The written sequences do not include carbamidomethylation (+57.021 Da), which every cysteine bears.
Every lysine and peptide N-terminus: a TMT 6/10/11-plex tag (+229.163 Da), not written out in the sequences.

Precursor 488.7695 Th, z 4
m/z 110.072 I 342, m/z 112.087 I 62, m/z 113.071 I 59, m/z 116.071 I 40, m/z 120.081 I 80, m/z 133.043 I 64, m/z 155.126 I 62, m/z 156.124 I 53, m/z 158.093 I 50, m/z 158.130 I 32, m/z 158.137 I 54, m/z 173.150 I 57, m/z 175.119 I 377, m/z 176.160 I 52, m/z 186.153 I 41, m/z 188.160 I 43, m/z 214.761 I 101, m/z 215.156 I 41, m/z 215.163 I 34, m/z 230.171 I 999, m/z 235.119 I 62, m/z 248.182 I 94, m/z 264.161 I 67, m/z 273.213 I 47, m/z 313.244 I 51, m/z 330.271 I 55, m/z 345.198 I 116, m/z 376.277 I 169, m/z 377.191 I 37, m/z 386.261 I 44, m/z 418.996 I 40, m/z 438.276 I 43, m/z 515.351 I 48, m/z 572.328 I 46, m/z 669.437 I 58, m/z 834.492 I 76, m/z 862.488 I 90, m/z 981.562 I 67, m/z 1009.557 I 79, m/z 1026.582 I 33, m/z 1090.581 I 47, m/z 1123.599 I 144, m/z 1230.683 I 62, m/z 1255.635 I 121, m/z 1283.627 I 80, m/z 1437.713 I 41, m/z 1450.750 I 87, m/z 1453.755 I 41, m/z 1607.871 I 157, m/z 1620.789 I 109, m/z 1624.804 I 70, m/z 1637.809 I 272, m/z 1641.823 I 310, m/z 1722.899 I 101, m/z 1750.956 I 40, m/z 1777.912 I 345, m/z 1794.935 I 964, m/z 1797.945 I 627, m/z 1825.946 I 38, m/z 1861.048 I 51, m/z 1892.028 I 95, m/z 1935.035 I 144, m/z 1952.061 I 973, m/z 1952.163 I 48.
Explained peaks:
- 175.119: y1
- 669.437: y3
- 1090.581: y6
- 1607.871: y8
- 345.198: b1
- 862.488: b3
- 1009.557: b4
- 1123.599: b5
- 1283.627: b6
- 158.093: y1-NH3
- 515.351: y2-NH3
- 834.492: a3
- 981.562: a4
- 1255.635: a6
- 1952.061: precursor
- 110.072: H immonium
- 112.087: R-NH3 immonium
- 120.081: F immonium
- 133.043: C(cam) immonium
- 230.171: tag ion
First choice: DCKFNCHKR
Assignment confidence: 99%
Elemental formula: C75[13C]12H141N22[15N]3O21S2
Precursor error: +0.0 ppm
Explained intensity: 45%
Backbone bonds with an ion: 6 of 8
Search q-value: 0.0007
Neutral mass: 1951.049 Da

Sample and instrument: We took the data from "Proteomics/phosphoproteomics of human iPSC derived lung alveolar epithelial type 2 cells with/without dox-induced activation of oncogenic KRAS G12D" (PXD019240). The biological source of the sample is Homo sapiens. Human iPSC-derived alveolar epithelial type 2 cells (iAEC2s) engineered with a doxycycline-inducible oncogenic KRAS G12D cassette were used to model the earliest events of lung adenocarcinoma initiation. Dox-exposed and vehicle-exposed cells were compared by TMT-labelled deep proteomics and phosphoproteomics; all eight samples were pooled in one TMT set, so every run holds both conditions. Sample details: strain: iPSC line with NKX2-1 GFP and SFTPC tdTomato reporters; material: iPSC-derived alveolar epithelial type 2 cells; genotype: doxycycline-inducible KRAS G12D in AAVS1; extract: whole proteome; tmt mix: doxycycline vs vehicle. Protease used: trypsin. Instrument for these spectra: Q Exactive HF-X. Fragment peaks have been charge-reduced to 1+ wherever their charge could be determined.